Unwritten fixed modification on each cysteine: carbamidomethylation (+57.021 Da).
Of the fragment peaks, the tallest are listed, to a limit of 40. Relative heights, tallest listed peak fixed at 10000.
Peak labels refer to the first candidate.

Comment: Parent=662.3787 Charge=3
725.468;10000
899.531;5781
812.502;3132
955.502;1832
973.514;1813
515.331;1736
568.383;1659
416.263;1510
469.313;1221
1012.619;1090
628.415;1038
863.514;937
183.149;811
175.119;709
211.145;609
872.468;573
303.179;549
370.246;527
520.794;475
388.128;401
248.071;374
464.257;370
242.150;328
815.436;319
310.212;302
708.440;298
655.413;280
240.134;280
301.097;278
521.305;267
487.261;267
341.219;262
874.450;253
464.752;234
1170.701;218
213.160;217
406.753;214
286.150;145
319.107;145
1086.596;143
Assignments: 175.12 is y1 +R; 303.18 is y2 +Q; 416.26 is y3 +L; 515.33 is y4 +V; 628.42 is y5 +L; 725.47 is y6 +P; 812.50 is y7 +S; 406.75 is y7(2+); 899.53 is y8 +S; 1012.62 is y9 +L; 370.25 is b3 +KQI; 469.31 is b4 +V; 568.38 is b5 +V; 655.41 is b6 +S; 872.47 is b8 +CG; 973.51 is b9 +T; 487.26 is b9(2+); 1086.60 is b10 +L; 286.15 is y2-NH3; 708.44 is y6-NH3; 240.13 is b2-NH3; 955.50 is b9-H2O; 183.15 is int PL-CO; 211.15 is int PL; 213.16 is int IV; 242.15 is int QI; 248.07 is int SC; 301.10 is int CGT-H2O; 310.21 is int PLV; 319.11 is int CGT; 341.22 is int QIV
Proposed sequence: KQIVVSCGTLSSPLVLQR, 99%
Modifications: only the fixed ones
Elemental formula: C86H153N25O26S
Theoretical neutral mass: 1984.1139 Da
Mass error: +0.2 ppm
Share of listed intensity explained: 92%
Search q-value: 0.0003
Observed mass: 1984.114 Da
Stretches of unproven order: K1-I3, C7-G8

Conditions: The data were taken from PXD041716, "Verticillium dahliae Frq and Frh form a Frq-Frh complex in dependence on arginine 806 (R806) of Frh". The sample derives from Verticillium dahliae JR2. Recorded for this sample: strain: JR2; material: mycelium; medium: simulated xylem medium; time: 2 days; extract: GFP pull-down eluate. The peptides result from digestion with trypsin. These spectra were measured on Q Exactive HF. Charge deconvolution was applied to those fragments whose charge was readable.